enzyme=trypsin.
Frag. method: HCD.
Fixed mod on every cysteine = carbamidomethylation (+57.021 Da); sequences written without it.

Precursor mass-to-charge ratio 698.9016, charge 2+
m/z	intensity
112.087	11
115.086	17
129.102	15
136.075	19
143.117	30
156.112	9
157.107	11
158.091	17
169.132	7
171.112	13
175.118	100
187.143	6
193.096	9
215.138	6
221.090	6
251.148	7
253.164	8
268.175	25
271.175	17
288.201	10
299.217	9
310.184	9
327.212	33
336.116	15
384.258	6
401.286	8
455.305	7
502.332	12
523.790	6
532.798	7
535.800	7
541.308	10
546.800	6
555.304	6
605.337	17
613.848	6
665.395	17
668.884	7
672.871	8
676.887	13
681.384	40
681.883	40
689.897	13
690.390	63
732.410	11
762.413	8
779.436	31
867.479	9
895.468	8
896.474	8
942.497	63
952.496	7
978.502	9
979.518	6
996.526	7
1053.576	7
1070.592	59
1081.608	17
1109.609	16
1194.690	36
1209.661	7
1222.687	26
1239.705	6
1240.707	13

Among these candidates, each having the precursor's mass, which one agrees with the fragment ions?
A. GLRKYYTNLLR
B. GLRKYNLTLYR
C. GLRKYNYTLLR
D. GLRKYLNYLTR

GLRKYNYTLLR, option C. Matched b and y ions stand at 15 for A, 12 for B, 19 for C and 10 for D.

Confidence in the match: near certain, 99%
Interpreted peaks: 175.118 y1, 288.201 y2, 401.286 y3, 502.332 y4, 665.395 y5, 779.436 y6, 942.497 y7, 1070.592 y8, 535.800 y8 2+, 613.848 y9 2+, 171.112 b2, 327.212 b3, 455.305 b4, 732.410 b6, 895.468 b7, 996.526 b8, 1109.609 b9, 555.304 b9 2+, 1222.687 b10, 157.107 y1-H2O, 158.091 y1-NH3, 271.175 y2-NH3, 384.258 y3-NH3, 762.413 y6-NH3, 1053.576 y8-NH3, 1209.661 y9-NH3, 605.337 y9-NH3 2+, 310.184 b3-NH3, 978.502 b8-H2O, 143.117 a2, 299.217 a3, 867.479 a7, 1081.608 a9, 1194.690 a10, 689.897 p-H2O 2+, 690.390 p-NH3 2+, 187.143 internal-TL-CO, 215.138 internal-TL, 112.087 imm(R-NH3), 136.075 imm(Y), 896.474 b7 M+1